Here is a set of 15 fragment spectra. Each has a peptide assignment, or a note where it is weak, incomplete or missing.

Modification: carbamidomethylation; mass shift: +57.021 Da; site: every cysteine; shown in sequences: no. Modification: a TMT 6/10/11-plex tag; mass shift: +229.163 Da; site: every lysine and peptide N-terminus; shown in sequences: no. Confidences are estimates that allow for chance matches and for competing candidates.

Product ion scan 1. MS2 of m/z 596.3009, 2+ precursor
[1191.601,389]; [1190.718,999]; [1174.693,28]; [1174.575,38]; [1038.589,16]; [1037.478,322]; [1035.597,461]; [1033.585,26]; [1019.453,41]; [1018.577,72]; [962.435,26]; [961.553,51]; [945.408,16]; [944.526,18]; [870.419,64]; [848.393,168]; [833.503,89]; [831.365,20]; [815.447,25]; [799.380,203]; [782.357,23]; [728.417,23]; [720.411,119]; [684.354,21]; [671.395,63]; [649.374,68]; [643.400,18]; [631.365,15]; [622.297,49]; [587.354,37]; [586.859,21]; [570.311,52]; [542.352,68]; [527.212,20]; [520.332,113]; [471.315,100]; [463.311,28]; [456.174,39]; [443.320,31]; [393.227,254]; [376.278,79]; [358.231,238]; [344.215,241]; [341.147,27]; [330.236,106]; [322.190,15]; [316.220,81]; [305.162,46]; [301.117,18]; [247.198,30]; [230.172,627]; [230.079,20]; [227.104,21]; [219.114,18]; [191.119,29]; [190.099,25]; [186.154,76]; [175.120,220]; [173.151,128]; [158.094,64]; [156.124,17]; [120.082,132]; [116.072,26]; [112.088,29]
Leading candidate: NPENDAFR
Estimated confidence: high, 99%
Other candidates: none in contention
PTMs: only the fixed ones
Precursor error: -0.9 ppm
Bond coverage: 6 of 7
Fragment annotation: 175.120 y1; 322.190 y2; 393.227 y3; 622.297 y5; 848.393 y7; 344.215 b1; 570.311 b3; 684.354 b4; 799.380 b5; 870.419 b6; 158.094 y1-NH3; 305.162 y2-NH3; 831.365 y7-NH3; 782.357 b5-NH3; 316.220 a1; 1191.601 precursor; 301.117 NDA internal; 341.147 PEN internal; 456.174 PEND internal; 527.212 PENDA internal; 112.088 imm(R-NH3); 120.082 imm(F); 230.172 intact tag

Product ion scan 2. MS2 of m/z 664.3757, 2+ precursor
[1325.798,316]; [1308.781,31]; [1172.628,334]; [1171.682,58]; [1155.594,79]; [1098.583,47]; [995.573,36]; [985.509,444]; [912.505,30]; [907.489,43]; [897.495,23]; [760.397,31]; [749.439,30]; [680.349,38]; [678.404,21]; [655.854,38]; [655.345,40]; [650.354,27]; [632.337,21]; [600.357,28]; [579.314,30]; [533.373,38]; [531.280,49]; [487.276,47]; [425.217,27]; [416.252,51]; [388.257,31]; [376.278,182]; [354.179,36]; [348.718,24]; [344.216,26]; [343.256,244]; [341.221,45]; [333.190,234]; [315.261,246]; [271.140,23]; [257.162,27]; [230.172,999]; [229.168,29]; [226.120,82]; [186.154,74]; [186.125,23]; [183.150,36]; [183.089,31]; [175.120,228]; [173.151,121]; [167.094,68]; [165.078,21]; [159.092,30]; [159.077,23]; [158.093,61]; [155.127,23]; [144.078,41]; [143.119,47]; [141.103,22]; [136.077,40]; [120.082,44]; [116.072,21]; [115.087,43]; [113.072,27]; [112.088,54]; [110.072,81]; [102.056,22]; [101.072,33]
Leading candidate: IPQQALDSAR
Estimated confidence: medium, 70%
Other candidates: none in contention
Fragment annotation: 175.120 y1; 333.190 y3; 632.337 y6; 760.397 y7; 985.509 y9; 343.256 b1; 995.573 b7; 158.093 y1-NH3; 315.261 a1; 354.179 PQQ internal; 425.217 PQQA internal; 101.072 imm(Q); 112.088 imm(R-NH3); 230.172 intact tag

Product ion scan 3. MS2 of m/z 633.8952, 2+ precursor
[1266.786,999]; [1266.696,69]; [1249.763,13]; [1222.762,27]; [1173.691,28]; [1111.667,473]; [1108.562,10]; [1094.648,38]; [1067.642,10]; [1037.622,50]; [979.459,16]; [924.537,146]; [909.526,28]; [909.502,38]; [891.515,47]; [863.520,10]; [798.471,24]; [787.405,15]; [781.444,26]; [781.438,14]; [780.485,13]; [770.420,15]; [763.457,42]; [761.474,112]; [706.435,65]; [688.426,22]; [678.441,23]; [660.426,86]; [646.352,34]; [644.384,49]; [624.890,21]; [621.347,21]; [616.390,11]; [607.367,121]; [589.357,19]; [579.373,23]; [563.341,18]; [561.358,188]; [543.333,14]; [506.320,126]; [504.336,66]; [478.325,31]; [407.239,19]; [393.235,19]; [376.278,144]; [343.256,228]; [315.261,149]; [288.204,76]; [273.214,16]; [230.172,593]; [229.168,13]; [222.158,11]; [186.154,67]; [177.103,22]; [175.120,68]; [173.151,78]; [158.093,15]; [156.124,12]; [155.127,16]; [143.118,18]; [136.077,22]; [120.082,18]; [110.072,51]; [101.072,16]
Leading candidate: LYTVGQK
Estimated confidence: high, 99%
Other candidates: none in contention
PTMs: only the fixed ones
Precursor error: +0.7 ppm
Bond coverage: 6 of 6
Protein: DctP family TRAP transporter solute-binding subunit (H16_A1328, Q0KC03)
Location: 226-232
Fragment annotation: 376.278 y1; 504.336 y2; 561.358 y3; 660.426 y4; 761.474 y5; 924.537 y6; 343.256 b1; 506.320 b2; 607.367 b3; 706.435 b4; 763.457 b5; 891.515 b6; 589.357 b3-H2O; 688.426 b4-H2O; 315.261 a1; 478.325 a2; 579.373 a3; 678.441 a4; 863.520 a6; 624.890 precursor-H2O++; 1266.786 precursor; 101.072 imm(Q); 136.077 imm(Y); 230.172 intact tag

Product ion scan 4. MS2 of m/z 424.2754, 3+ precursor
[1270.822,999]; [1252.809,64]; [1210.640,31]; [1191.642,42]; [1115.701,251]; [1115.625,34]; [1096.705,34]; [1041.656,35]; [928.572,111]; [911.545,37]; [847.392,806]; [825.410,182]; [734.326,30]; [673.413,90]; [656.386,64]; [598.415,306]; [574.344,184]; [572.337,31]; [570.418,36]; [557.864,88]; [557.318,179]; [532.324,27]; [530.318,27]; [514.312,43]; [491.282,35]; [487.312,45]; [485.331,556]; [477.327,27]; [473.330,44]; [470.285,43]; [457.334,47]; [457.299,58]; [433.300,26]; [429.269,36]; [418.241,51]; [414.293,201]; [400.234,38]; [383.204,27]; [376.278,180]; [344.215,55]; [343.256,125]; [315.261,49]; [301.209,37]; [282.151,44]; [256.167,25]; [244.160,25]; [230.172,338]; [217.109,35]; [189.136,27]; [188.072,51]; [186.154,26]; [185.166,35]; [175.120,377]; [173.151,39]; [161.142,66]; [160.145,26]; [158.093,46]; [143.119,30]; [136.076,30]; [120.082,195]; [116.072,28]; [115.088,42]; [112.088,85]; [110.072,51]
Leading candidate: LAALVSGVRR
Estimated confidence: high, 99%
Other candidates: none in contention
PTMs: only the fixed ones
Precursor error: -3.2 ppm
Bond coverage: 7 of 9
Protein: Glycine--tRNA ligase beta subunit (glyS, Q0KEA0)
Location: 59-68
Fragment annotation: 175.120 y1; 487.312 y4; 244.160 y4++; 574.344 y5; 673.413 y6; 429.269 y8++; 928.572 y9; 343.256 b1; 414.293 b2; 485.331 b3; 598.415 b4; 1096.705 b9; 158.093 y1-NH3; 470.285 y4-NH3; 557.318 y5-NH3; 656.386 y6-NH3; 911.545 y9-NH3; 315.261 a1; 457.334 a3; 570.418 a4; 1270.822 precursor; 256.167 AAL internal; 400.234 SGVR internal; 112.088 imm(R-NH3); 230.172 intact tag

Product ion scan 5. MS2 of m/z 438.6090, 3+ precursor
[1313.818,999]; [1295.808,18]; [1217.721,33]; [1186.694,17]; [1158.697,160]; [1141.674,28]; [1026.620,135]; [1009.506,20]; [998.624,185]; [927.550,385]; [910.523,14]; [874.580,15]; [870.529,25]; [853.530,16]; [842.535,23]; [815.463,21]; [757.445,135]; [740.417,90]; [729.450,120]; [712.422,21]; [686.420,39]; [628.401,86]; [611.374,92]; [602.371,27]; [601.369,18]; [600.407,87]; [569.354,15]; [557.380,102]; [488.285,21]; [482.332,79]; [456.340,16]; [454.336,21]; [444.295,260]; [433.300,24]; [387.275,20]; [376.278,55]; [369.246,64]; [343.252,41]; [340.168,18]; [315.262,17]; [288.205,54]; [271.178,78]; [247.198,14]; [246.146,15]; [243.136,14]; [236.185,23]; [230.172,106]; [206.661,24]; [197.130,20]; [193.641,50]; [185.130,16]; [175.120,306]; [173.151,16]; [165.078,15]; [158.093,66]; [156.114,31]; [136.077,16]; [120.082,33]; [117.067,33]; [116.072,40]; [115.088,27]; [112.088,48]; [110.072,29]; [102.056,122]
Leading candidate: RLEEIGVIR
Estimated confidence: high, 99%
Other candidates: none in contention
PTMs: only the fixed ones
Precursor error: +1.7 ppm
Bond coverage: 8 of 8
Protein: Lrp/AsnC family transcriptional regulator (H16_A3530, Q0K5Y2)
Location: 45-53
Fragment annotation: 175.120 y1; 288.205 y2; 387.275 y3; 444.295 y4; 557.380 y5; 686.420 y6; 815.463 y7; 193.641 b1++; 628.401 b3; 757.445 b4; 870.529 b5; 927.550 b6; 1026.620 b7; 158.093 y1-NH3; 271.178 y2-NH3; 482.332 b2-NH3; 611.374 b3-NH3; 740.417 b4-NH3; 910.523 b6-NH3; 600.407 a3; 729.450 a4; 842.535 a5; 998.624 a7; 1313.818 precursor; 243.136 LE internal; 102.056 imm(E); 112.088 imm(R-NH3); 230.172 intact tag

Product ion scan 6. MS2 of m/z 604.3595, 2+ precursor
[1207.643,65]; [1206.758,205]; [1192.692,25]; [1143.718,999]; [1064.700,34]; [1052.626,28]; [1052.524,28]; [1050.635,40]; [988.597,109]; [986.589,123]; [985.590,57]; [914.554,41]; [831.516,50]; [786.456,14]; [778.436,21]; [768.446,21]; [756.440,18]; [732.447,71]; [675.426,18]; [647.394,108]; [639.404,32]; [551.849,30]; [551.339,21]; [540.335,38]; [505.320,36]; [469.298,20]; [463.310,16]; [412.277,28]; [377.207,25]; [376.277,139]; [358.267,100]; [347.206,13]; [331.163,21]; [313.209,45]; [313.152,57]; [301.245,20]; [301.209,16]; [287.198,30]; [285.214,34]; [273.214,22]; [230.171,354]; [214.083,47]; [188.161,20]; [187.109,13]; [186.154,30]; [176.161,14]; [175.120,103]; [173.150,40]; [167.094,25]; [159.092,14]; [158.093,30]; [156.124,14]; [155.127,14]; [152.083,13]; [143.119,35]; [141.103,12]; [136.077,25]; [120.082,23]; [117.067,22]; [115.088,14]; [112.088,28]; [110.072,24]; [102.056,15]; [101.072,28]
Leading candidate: M[Oxidation]VGAVEK
Estimated confidence: fairly high, 90%
Other candidates: none in contention
PTMs: oxidation on M1
Precursor error: -0.3 ppm
Bond coverage: 5 of 6
Protein: Ribosome-recycling factor (frr, Q0KA19)
Location: 75-81
Fragment annotation: 376.277 y1; 505.320 y2; 675.426 y4; 732.447 y5; 831.516 y6; 377.207 b1; 358.267 y1-H2O; 412.277 b2-CH4SO; 469.298 b3-CH4SO; 540.335 b4-CH4SO; 639.404 b5-CH4SO; 768.446 b6-CH4SO; 102.056 imm(E); 230.171 intact tag

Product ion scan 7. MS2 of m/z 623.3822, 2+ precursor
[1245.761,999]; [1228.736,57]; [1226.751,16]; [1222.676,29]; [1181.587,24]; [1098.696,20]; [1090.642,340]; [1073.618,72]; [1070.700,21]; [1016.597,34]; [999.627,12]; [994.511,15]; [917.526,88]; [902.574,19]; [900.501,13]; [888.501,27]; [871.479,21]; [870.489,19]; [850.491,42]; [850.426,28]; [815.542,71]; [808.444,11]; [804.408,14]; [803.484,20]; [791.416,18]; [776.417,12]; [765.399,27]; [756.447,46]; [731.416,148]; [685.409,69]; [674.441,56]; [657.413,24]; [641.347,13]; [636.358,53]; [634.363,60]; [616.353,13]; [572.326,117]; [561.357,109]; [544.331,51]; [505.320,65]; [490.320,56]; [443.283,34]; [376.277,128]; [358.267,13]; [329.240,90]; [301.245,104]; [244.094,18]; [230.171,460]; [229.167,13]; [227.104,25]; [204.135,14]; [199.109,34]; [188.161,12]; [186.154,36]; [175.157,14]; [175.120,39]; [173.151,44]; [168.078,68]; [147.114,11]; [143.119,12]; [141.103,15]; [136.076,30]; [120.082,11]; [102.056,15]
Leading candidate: VNEIANK
Estimated confidence: high, 99%
Other candidates: none in contention
PTMs: only the fixed ones
Precursor error: +0.3 ppm
Bond coverage: 6 of 6
Protein: sn-glycerol-3-phosphate-binding periplasmic protein UgpB (ugpB, Q0K995)
Location: 42-48
Fragment annotation: 376.277 y1; 490.320 y2; 561.357 y3; 674.441 y4; 803.484 y5; 917.526 y6; 329.240 b1; 443.283 b2; 572.326 b3; 685.409 b4; 756.447 b5; 870.489 b6; 358.267 y1-H2O; 657.413 y4-NH3; 900.501 y6-NH3; 301.245 a1; 544.331 a3; 1245.761 precursor; 102.056 imm(E); 230.171 intact tag

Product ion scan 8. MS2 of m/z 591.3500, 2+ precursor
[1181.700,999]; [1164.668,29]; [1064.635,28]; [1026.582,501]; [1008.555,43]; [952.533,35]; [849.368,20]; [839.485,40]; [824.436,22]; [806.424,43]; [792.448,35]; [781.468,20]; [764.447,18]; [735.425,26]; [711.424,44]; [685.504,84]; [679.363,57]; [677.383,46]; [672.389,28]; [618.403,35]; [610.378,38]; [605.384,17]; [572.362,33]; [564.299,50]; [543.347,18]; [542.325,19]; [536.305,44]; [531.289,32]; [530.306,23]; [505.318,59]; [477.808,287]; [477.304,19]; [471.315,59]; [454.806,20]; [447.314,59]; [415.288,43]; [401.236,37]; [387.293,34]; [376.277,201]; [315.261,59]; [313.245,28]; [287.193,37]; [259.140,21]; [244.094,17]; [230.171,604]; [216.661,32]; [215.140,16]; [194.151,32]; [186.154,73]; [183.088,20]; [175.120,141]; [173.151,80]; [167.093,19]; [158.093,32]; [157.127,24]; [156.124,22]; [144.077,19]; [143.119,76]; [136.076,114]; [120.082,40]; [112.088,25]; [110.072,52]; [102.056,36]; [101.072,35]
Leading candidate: GGGYLEK
Estimated confidence: fairly high, 90%
Other candidates: none in contention
PTMs: only the fixed ones
Precursor error: -0.3 ppm
Bond coverage: 5 of 6
Protein: Type II secretion system core protein G (gspG, Q0K5X7)
Location: 104-110
Fragment annotation: 376.277 y1; 505.318 y2; 618.403 y3; 781.468 y4; 287.193 b1; 401.236 b3; 564.299 b4; 677.383 b5; 806.424 b6; 764.447 y4-NH3; 536.305 a4; 1181.700 precursor; 102.056 imm(E); 136.076 imm(Y); 230.171 intact tag

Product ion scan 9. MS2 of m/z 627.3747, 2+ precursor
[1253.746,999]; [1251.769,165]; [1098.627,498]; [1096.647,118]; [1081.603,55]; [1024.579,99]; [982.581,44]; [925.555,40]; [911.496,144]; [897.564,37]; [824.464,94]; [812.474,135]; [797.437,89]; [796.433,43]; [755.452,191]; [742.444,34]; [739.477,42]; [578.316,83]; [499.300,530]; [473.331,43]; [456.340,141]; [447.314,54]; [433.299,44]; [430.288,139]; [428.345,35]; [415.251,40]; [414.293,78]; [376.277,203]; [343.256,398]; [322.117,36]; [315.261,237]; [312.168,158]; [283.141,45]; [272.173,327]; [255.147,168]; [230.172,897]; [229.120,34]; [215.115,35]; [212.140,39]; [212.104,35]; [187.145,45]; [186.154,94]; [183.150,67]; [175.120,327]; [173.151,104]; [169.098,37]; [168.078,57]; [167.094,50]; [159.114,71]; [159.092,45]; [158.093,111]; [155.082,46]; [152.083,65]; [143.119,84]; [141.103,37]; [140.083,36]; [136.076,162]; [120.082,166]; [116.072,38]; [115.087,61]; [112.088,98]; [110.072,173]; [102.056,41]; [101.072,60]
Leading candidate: LSPLDGIGPR
Estimated confidence: high, 99%
Other candidates: none in contention
PTMs: only the fixed ones
Precursor error: +0.5 ppm
Bond coverage: 7 of 9
Fragment annotation: 175.120 y1; 272.173 y2; 499.300 y5; 824.464 y8; 911.496 y9; 343.256 b1; 430.288 b2; 755.452 b5; 812.474 b6; 925.555 b7; 982.581 b8; 158.093 y1-NH3; 255.147 y2-NH3; 312.168 y3-NH3; 315.261 a1; 897.564 a7; 1253.746 precursor; 112.088 imm(R-NH3); 230.172 intact tag

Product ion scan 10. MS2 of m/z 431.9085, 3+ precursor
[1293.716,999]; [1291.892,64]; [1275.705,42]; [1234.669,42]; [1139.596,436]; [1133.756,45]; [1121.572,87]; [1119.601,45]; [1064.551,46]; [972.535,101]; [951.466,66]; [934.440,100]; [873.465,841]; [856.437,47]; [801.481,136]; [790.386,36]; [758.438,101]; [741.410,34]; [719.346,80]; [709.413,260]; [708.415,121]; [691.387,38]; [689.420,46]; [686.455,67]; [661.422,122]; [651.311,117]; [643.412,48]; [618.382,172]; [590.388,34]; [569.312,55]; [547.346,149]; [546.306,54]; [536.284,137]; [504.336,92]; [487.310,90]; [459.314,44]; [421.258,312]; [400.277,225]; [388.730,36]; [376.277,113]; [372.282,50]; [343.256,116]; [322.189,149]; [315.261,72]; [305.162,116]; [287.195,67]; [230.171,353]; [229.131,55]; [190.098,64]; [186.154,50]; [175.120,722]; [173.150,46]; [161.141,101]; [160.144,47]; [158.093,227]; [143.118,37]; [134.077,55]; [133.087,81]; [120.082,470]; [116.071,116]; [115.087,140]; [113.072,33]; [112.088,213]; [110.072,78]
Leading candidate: LGSRDDVFR
Estimated confidence: high, 99%
Other candidates: none in contention
PTMs: only the fixed ones
Precursor error: -0.2 ppm
Bond coverage: 8 of 8
Fragment annotation: 175.120 y1; 322.189 y2; 421.258 y3; 536.284 y4; 651.311 y5; 951.466 y8; 343.256 b1; 400.277 b2; 487.310 b3; 643.412 b4; 758.438 b5; 873.465 b6; 972.535 b7; 1119.601 b8; 158.093 y1-NH3; 305.162 y2-NH3; 790.386 y6-NH3; 934.440 y8-NH3; 741.410 b5-NH3; 856.437 b6-NH3; 315.261 a1; 372.282 a2; 459.314 a3; 1293.716 precursor; 112.088 imm(R-NH3); 120.082 imm(F); 230.171 intact tag

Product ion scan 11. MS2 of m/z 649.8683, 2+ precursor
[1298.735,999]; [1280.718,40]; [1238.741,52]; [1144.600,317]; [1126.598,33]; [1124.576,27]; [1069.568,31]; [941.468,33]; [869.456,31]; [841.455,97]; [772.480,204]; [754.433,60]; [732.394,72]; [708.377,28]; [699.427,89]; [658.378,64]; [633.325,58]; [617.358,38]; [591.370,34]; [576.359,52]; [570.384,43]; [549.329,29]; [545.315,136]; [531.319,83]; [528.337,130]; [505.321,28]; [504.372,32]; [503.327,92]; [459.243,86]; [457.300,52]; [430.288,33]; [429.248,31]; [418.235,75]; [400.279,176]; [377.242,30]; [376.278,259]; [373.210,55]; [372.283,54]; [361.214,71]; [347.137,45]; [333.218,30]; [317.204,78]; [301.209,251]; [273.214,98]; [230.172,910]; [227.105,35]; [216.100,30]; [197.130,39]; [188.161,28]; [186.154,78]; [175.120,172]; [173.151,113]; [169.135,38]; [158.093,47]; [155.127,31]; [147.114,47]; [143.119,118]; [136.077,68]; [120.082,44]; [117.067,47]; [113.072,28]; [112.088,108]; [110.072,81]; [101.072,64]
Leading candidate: SIDYSQK
Estimated confidence: fairly high, 90%
Other candidates: none in contention
PTMs: only the fixed ones
Precursor error: -4.9 ppm
Bond coverage: 5 of 6
Protein: Benzoyl-CoA 2,3-epoxidase subunit BoxB (bdxB, Q0KBS7)
Location: 2-8
Fragment annotation: 376.278 y1; 591.370 y3; 754.433 y4; 869.456 y5; 317.204 b1; 430.288 b2; 545.315 b3; 708.377 b4; 1298.735 precursor; 101.072 imm(Q); 136.077 imm(Y); 230.172 intact tag

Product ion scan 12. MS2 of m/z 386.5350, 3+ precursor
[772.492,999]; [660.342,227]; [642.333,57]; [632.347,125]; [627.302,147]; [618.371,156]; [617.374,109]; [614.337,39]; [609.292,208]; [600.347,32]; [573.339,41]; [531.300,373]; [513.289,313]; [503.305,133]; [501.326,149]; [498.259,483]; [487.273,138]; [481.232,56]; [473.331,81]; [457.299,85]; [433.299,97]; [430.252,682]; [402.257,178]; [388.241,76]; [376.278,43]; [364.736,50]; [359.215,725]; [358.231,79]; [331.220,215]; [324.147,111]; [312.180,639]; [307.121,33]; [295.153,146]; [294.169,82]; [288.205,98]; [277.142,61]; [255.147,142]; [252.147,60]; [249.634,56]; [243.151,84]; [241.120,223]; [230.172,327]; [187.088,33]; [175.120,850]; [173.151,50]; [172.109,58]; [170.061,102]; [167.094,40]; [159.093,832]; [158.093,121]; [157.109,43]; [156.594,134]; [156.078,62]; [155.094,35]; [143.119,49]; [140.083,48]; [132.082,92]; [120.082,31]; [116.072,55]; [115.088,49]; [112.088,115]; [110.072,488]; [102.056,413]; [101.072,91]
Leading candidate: EATEWHR
Estimated confidence: high, 98%
Other candidates: none in contention
PTMs: only the fixed ones
Precursor error: +0.3 ppm
Bond coverage: 6 of 6
Protein: Single-stranded DNA-binding protein (ssb, P59927)
Location: 49-55
Fragment annotation: 175.120 y1; 312.180 y2; 156.594 y2++; 498.259 y3; 249.634 y3++; 627.302 y4; 359.215 b1; 430.252 b2; 531.300 b3; 660.342 b4; 157.109 y1-H2O; 158.093 y1-NH3; 294.169 y2-H2O; 295.153 y2-NH3; 481.232 y3-NH3; 241.120 y3-NH3++; 609.292 y4-H2O; 513.289 b3-H2O; 642.333 b4-H2O; 331.220 a1; 402.257 a2; 503.305 a3; 632.347 a4; 324.147 WH internal; 102.056 imm(E); 110.072 imm(H); 112.088 imm(R-NH3); 159.093 imm(W); 230.172 intact tag

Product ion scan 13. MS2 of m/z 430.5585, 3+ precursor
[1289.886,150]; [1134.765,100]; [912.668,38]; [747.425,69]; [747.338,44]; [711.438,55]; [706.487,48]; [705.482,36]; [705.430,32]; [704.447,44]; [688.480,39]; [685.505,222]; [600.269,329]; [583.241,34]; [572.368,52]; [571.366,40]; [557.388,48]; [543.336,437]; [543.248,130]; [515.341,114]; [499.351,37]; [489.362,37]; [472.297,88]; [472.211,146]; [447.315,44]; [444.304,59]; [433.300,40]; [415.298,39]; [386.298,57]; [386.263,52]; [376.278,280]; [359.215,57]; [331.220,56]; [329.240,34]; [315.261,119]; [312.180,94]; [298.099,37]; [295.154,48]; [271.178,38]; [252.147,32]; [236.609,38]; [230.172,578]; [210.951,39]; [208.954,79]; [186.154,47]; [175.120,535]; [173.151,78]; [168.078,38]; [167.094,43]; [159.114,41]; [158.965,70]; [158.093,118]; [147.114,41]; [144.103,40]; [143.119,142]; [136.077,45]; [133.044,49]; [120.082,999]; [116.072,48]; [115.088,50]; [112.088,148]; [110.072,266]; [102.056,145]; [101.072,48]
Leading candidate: LAEFGACHR
Estimated confidence: high, 98%
Other candidates: none in contention
PTMs: only the fixed ones
Precursor error: -1.0 ppm
Bond coverage: 6 of 8
Protein: Threonine--tRNA ligase (thrS, Q0KBZ3)
Location: 354-362
Fragment annotation: 175.120 y1; 312.180 y2; 472.211 y3; 236.609 y3++; 543.248 y4; 600.269 y5; 747.338 y6; 543.336 b3; 747.425 b5; 158.093 y1-NH3; 295.154 y2-NH3; 583.241 y5-NH3; 315.261 a1; 386.298 a2; 515.341 a3; 298.099 CH internal; 102.056 imm(E); 110.072 imm(H); 112.088 imm(R-NH3); 120.082 imm(F); 133.044 imm(C(cam)); 230.172 intact tag

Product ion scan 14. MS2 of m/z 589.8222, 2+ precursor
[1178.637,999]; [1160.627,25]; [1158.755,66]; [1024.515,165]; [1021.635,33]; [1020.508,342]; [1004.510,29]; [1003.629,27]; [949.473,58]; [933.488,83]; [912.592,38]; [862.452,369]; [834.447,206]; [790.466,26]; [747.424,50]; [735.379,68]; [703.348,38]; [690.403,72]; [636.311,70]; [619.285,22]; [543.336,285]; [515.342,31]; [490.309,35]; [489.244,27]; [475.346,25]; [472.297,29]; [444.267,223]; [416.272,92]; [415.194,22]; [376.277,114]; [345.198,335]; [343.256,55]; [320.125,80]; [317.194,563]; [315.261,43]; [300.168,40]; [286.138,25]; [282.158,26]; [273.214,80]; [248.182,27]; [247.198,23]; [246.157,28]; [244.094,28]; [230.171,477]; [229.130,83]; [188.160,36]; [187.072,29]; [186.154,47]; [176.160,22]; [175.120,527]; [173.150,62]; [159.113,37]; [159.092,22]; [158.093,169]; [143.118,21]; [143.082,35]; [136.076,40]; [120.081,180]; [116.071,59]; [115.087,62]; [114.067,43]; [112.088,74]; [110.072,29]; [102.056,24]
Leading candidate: DVVFGDAAR
Estimated confidence: high, 99%
Other candidates: none in contention
PTMs: only the fixed ones
Precursor error: +0.4 ppm
Bond coverage: 8 of 8
Protein: Chaperonin GroEL (groEL, Q0KDR7)
Location: 5-13
Fragment annotation: 175.120 y1; 246.157 y2; 317.194 y3; 489.244 y5; 636.311 y6; 735.379 y7; 834.447 y8; 345.198 b1; 444.267 b2; 543.336 b3; 690.403 b4; 747.424 b5; 862.452 b6; 933.488 b7; 158.093 y1-NH3; 229.130 y2-NH3; 300.168 y3-NH3; 415.194 y4-NH3; 619.285 y6-NH3; 416.272 a2; 515.342 a3; 1178.637 precursor; 115.087 AA-CO internal; 143.082 AA internal; 187.072 DA internal; 244.094 GDA internal; 320.125 FGD internal; 112.088 imm(R-NH3); 120.081 imm(F); 230.171 intact tag

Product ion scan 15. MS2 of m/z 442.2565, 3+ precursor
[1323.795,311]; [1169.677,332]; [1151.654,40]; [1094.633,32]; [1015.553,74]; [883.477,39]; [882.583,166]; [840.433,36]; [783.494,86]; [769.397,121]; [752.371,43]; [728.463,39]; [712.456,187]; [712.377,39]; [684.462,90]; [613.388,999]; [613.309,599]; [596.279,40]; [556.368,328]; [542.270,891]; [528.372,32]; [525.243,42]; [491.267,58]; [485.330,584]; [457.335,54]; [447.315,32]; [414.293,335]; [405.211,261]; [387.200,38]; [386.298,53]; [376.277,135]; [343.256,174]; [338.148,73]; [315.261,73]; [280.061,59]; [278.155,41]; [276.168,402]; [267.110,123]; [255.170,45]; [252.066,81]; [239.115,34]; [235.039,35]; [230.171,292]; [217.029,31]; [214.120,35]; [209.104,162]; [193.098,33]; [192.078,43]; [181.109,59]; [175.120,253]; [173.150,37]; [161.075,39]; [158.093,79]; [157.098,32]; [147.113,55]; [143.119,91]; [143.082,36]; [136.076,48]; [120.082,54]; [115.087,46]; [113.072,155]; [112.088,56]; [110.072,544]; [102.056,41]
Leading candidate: LAAAGVAHETR
Estimated confidence: high, 99%
Other candidates: none in contention
PTMs: only the fixed ones
Precursor error: +1.1 ppm
Bond coverage: 10 of 10
Protein: Universal stress protein (H16_A3519, Q0K5Z3)
Location: 79-89
Fragment annotation: 175.120 y1; 276.168 y2; 405.211 y3; 542.270 y4; 613.309 y5; 712.377 y6; 769.397 y7; 840.433 y8; 343.256 b1; 414.293 b2; 485.330 b3; 556.368 b4; 613.388 b5; 712.456 b6; 783.494 b7; 158.093 y1-NH3; 387.200 y3-H2O; 525.243 y4-NH3; 596.279 y5-NH3; 752.371 y7-NH3; 315.261 a1; 386.298 a2; 457.335 a3; 528.372 a4; 684.462 a6; 115.087 AA-CO internal; 143.082 AA internal; 157.098 GV internal; 181.109 AH-CO internal; 209.104 AH internal; 214.120 AAA internal; 239.115 HE-CO internal; 267.110 HE internal; 338.148 AHE internal; 102.056 imm(E); 110.072 imm(H); 112.088 imm(R-NH3); 230.171 intact tag

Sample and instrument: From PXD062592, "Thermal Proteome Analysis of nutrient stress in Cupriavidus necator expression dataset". In terms of species, the sample is from Cupriavidus necator H16. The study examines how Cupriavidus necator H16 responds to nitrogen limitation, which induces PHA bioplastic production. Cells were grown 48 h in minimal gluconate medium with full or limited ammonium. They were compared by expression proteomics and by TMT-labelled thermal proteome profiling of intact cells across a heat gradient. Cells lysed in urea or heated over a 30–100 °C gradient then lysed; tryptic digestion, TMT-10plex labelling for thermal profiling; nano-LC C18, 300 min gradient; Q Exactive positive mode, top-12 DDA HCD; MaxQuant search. The peptides result from digestion with trypsin. MS/MS acquired on Q Exactive. The software merged each recognised isotope cluster into one peak at charge 1.